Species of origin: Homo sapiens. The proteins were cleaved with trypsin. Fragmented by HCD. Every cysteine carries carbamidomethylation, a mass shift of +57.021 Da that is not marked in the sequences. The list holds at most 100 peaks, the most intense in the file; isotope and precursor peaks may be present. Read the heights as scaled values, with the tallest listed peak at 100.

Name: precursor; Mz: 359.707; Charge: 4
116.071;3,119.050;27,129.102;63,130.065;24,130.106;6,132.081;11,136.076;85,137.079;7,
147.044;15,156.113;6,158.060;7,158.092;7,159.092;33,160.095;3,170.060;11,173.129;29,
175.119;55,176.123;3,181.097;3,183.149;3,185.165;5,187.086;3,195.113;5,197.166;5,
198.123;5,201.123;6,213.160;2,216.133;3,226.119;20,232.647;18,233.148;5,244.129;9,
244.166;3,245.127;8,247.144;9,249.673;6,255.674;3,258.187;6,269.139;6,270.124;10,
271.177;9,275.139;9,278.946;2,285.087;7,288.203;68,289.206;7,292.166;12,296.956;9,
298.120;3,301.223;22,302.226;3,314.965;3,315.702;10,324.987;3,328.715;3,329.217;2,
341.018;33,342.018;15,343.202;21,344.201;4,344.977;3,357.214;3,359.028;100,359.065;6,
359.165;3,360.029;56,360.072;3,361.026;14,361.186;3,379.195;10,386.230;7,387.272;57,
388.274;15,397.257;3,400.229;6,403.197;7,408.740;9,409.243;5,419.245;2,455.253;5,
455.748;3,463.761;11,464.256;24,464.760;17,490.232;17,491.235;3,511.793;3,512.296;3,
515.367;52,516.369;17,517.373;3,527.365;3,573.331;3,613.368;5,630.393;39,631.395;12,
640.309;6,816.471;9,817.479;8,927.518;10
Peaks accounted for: 175.119 = y1 +R; 288.203 = y2 +L; 387.272 = y3 +V; 515.367 = y4 +K; 258.187 = y4++; 630.393 = y5 +D; 315.702 = y5++; 816.471 = y6 +W; 408.740 = y6++; 292.166 = b2 +YK; 379.195 = b3 +S; 158.092 = y1-NH3; 271.177 = y2-NH3; 249.673 = y4-NH3++; 613.368 = y5-NH3; 400.229 = y6-NH3++; 463.761 = y7-H2O++; 464.256 = y7-NH3++; 275.139 = b2-NH3; 181.097 = b3-H2O++; 173.129 = internal SL-CO; 185.165 = internal VL-CO; 198.123 = internal KS-H2O; 201.123 = internal SL; 213.160 = internal VL; 216.133 = internal KS; 244.129 = internal DK; 329.217 = internal KSL; 136.076 = Imm-Y; 159.092 = Imm-W; 137.079 = Imm-Y iso1; 160.095 = Imm-W iso1; 176.123 = y1 iso1; 289.206 = y2 iso1; 388.274 = y3 iso1; 409.243 = y6++ iso1; 464.760 = y7-NH3++ iso1; 516.369 = y4 iso1; 517.373 = y4 iso2; 631.395 = y5 iso1; 817.479 = y6 iso1
Top candidate: YKSLQWDKVLR - 99%
Modifications: none
Elemental formula: C67H106N18O17
Monoisotopic mass: 1434.7983 Da
Bond coverage: 8 of 10
Species: Homo sapiens
Neutral mass: 1434.799 Da
Stretches of unproven order: Y1-K2, L4-Q5